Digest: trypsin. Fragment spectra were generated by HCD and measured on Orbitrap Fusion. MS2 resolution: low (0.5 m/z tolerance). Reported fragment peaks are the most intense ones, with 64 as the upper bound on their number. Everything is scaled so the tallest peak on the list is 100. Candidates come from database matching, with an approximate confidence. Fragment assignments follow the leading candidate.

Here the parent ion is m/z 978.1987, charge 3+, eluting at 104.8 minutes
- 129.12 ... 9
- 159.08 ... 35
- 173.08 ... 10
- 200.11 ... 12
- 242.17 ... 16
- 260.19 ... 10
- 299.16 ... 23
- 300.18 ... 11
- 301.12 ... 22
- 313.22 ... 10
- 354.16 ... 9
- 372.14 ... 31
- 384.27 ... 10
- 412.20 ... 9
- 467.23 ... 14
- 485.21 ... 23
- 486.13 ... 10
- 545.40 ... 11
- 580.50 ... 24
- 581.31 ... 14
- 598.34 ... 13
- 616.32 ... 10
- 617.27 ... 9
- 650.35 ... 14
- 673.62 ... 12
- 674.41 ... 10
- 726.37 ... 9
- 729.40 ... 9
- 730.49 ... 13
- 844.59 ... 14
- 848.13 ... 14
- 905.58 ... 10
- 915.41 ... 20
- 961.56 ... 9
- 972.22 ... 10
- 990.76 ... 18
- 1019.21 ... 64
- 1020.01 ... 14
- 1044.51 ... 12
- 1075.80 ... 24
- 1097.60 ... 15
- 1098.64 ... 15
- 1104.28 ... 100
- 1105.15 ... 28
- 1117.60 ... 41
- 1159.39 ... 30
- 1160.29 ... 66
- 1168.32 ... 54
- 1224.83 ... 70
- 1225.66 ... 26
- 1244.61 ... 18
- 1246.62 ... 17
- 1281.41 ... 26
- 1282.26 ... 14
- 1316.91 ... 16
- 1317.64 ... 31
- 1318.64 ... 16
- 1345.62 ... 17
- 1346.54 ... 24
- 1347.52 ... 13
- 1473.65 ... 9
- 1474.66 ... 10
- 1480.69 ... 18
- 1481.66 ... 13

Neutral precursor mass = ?
2931.574 Da; that is (m/z − 1.00728) times 3.

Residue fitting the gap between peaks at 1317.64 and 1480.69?
It works out to 163.05, which fits tyrosine (Y) (residue mass 163.06).

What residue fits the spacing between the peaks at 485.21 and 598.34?
Spacing 113.13 -> leucine or isoleucine (L/I), residue mass 113.08.

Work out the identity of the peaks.
* 173.08 = b2
* 301.12 = b3
* 354.16 = b4-H2O
* 372.14 = b4
* 467.23 = b5-H2O
* 485.21 = b5
* 486.13 = b5 13C
* 598.34 = b6
* 650.35 = y6
* 726.37 = b7
* 848.13 = y15++
* 905.58 = y16++
* 972.22 = p-H2O+++
* 990.76 = y18++
* 1019.21 = y19++
* 1075.80 = y20++
* 1104.28 = y21++
* 1117.60 = y10
* 1168.32 = y22++
* 1224.83 = y23++
* 1246.62 = y11
* 1281.41 = y24++
* 1316.91 = y25++
* 1317.64 = y12
* 1318.64 = y12 13C
* 1480.69 = y13
* 1481.66 = y13 13C

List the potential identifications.
- TAQALLQGLGGLDTLYAEPEKIAGLSFR (prob. 0.99)

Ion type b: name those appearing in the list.
b2, b3, b4, b5, b6 and b7.